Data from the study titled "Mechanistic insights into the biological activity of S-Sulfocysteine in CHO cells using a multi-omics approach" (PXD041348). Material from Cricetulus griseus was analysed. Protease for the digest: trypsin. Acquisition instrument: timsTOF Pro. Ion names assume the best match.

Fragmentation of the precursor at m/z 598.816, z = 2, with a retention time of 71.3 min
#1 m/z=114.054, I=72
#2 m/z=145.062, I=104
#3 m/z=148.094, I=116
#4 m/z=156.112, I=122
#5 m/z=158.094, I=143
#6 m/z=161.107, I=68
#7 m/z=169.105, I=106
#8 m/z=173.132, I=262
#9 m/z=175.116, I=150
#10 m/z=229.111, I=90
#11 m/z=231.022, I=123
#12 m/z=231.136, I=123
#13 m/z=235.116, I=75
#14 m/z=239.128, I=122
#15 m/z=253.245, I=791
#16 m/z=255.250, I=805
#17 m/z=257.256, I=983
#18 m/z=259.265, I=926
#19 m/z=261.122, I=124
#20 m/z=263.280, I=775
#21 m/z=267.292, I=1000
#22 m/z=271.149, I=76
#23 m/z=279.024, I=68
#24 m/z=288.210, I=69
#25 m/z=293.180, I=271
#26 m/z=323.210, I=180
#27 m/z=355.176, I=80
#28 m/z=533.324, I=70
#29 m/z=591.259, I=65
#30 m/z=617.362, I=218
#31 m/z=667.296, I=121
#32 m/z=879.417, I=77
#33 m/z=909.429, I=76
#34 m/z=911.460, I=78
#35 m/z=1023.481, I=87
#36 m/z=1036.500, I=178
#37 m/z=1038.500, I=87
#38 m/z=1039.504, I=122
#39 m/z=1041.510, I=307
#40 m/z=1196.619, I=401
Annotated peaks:
- y1 +R, 175.12
- y5, 617.36
- b3 +[TMTpro]-C[Carbamidomethyl]DS, 667.30
- b5 +LE, 909.43
- y1-NH3, 158.09
- precursor, 1196.62
Top hit: [TMTpro]-C[Carbamidomethyl]DSLELR
Confidence in the match: strong
Calculated monoisotopic mass: 1195.6192 Da
Share of listed intensity explained: 11%
Bond coverage: 4 of 6
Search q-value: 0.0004
Neutral mass: 1195.617 Da